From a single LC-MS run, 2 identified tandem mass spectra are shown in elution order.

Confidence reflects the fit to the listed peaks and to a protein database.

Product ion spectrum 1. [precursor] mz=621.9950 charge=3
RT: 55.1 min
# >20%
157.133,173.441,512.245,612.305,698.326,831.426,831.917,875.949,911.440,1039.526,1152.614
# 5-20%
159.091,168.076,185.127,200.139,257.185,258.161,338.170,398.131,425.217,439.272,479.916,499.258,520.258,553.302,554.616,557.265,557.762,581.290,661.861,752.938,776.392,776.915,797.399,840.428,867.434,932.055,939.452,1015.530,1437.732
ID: LAQNDGLLKNVWSYSR
Chance of being right: 99%
Assignments:
a2	157.133
imm. W	159.091
b2	185.127
y3	425.217
y4	512.245
y11²⁺	661.861
y5	698.326
y13²⁺	776.392
y6	797.399
y14-H2O²⁺	831.426
y14-NH3²⁺	831.917
y14²⁺	840.428
y15-NH3²⁺	867.434
y15²⁺	875.949
y7	911.440
y8	1039.526
y9	1152.614
y12	1437.732

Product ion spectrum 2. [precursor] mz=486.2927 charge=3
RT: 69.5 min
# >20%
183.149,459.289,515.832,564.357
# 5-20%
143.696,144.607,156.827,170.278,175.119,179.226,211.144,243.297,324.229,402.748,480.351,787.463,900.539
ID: ESLPLIVFLRNR
Chance of being right: 90%
Assignments:
y1	175.119
internal-LP-CO	183.149
internal-LP	211.144
internal-LPL	324.229
y6²⁺	402.748
y7²⁺	459.289
y8²⁺	515.832
y9²⁺	564.357
y6-NH3	787.463
y7-NH3	900.539

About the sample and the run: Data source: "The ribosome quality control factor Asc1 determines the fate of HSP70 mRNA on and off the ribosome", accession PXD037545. Taxon: Saccharomyces cerevisiae. Asc1-3xFLAG yeast in YPD at 25°C, heat shocked 1 h at 42°C; glass-bead lysis; anti-FLAG M2 bead IP; in-gel trypsin digest; C18 nanoLC with 2-35% acetonitrile gradient; Orbitrap Fusion MS/MS. Sample details: strain: BY4741; material: cell lysate; genotype: Asc1-3xFLAG tagged; treatment: heat shock 42°C; time: 1 h; medium: YPD; extract: anti-FLAG immunoprecipitation. Protease used: trypsin. Acquisition instrument: Orbitrap Fusion.